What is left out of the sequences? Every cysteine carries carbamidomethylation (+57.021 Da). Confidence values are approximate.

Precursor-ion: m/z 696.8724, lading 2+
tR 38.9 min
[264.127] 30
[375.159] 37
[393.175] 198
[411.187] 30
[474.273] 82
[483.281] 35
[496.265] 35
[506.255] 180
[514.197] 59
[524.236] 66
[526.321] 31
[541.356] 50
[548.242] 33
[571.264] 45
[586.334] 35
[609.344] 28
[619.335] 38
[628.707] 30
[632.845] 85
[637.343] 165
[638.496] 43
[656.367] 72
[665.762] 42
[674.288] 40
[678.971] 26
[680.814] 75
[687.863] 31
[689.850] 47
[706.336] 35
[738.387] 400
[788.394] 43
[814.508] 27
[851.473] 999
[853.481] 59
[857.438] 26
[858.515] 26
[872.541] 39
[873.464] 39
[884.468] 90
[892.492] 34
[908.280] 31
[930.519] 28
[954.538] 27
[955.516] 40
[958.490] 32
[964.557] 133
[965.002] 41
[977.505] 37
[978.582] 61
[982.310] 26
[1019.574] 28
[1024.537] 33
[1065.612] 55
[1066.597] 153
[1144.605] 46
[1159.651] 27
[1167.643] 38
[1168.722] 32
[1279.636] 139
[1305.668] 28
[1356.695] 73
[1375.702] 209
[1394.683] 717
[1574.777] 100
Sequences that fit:
  EPTTILTYLWR (0.99)
Modified residues: none | Formula: C66H101N15O18 | Theoretical neutral mass: 1391.7449 Da | Share of listed intensity explained: 35% | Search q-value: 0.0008 | Species: Periconia digitata
Fragment assignments: 851.473 is y6 | 738.387 is y5 | 637.343 is y4 | 964.557 is y7 | 474.273 is y3 | 1065.612 is y8 | 619.335 is y4-H2O | 526.321 is PTTIL internal | 687.863 is precursor-H2O++ | 411.187 is b4-H2O

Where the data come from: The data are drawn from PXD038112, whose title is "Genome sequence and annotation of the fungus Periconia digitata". The sample was prepared from Periconia digitata. Sample details: strain: Y3 (CNCM I-4278); material: mycelium. Cleavage enzyme: trypsin. Data acquired on timsTOF Pro.